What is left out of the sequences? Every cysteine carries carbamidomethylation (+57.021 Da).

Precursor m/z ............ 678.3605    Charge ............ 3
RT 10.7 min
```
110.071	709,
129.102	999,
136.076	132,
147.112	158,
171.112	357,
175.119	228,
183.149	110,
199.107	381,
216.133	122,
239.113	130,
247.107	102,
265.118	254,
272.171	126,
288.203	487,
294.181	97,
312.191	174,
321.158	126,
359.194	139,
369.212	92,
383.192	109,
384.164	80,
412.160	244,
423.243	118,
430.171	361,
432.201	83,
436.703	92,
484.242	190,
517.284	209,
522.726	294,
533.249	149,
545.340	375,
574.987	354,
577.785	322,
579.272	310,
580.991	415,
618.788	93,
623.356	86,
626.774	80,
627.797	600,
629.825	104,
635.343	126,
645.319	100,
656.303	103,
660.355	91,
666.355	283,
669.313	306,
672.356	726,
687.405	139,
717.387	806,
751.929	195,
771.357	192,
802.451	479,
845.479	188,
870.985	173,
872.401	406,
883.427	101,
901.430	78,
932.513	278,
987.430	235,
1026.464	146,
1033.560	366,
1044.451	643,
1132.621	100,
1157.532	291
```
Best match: EYHTEKLVTSKGDKELR
Posterior probability: 0.99
Elemental formula: C88H145N25O30
Calculated mass: 2032.0589 Da
Precursor mass error: +0.4 ppm
Cleavages seen: 15 of 16
Source protein: Fibrinogen alpha chain (FGA, P02671)
Residues: 427-443
Taxon: Homo sapiens
Order taken from the database: K14-E15
Peak annotations: [(175.119, "y1"), (288.203, "y2"), (545.340, "y4"), (660.355, "y5"), (717.387, "y6"), (359.194, "y6++"), (845.479, "y7"), (423.243, "y7++"), (932.513, "y8"), (1033.560, "y9"), (517.284, "y9++"), (1132.621, "y10"), (623.356, "y11++"), (687.405, "y12++"), (751.929, "y13++"), (802.451, "y14++"), (870.985, "y15++"), (580.991, "y15+++"), (635.343, "y16+++"), (430.171, "b3"), (901.430, "b7"), (412.160, "b3-H2O"), (883.427, "b7-H2O"), (265.118, "a2"), (672.356, "precursor-H2O+++"), (216.133, "int. SK"), (239.113, "int. HT"), (110.071, "imm(H)"), (136.076, "imm(Y)")]
Probable second peptide in the scan: TPLGDTTHTCPR/2 at m/z 678.32, with b2 199.107, y2 272.171, b3 312.191, b4 369.212, y3 432.201, b5 484.242, y4 533.249, y6 771.357, y7 872.401, y8 987.430, y9 1044.451, y10 1157.532

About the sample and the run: The specimen is from Homo sapiens. The sample: material: ejaculated spermatozoa. Digestion: trypsin. MS2 fragmentation method: HCD.